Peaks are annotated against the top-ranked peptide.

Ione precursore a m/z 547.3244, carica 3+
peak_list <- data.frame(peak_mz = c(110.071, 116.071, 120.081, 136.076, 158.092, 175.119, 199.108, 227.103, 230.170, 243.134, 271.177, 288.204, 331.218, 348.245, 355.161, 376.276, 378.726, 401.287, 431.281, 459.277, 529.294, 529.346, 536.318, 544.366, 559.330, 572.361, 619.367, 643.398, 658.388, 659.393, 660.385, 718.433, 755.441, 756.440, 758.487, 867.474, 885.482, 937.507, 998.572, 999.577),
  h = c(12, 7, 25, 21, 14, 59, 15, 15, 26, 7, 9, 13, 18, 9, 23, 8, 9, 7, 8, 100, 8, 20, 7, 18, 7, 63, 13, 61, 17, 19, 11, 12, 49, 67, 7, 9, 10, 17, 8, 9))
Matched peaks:
* 175.119 = y1 +R
* 288.204 = y2 +L
* 401.287 = y3 +I
* 529.346 = y4 +Q
* 658.388 = y5 +E
* 755.441 = y6 +P
* 331.218 = b1 +(tmt)-T
* 459.277 = b2 +Q
* 572.361 = b3 +I
* 643.398 = b4 +A
* 158.092 = y1-NH3
* 271.177 = y2-NH3
* 431.281 = a2
* 544.366 = a3
* 199.108 = int. EP-CO
* 227.103 = int. EP
* 243.134 = int. LE
* 355.161 = int. PEQ
* 230.170 = whole tag
Best match: (tmt)-TQIALEPEQILR
How sure: high, 99%
Mods: a TMT 6/10/11-plex tag on the N-terminus
Chemical formula: C70[13C]4H127N18[15N]O22
Intensity explained: 65%
Backbone bonds with an ion: 10 of 11
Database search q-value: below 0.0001
Source protein: Programmed cell death protein 2 (PDCD2, Q16342)
Residues: 246-257
Residues whose order the peaks leave open: L5-E6

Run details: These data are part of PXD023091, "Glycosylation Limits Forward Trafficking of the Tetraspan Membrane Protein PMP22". The sample under study is from Homo sapiens. Experimental condition: strain: HEK293; material: cell lysate; treatment: anti-myc co-immunoprecipitation (PMP22 bait); extract: anti-myc immunoprecipitate; method: TMT 6-plex, MudPIT LC-MS/MS. The protein sample was treated with trypsin for digestion. The fragments were produced by HCD.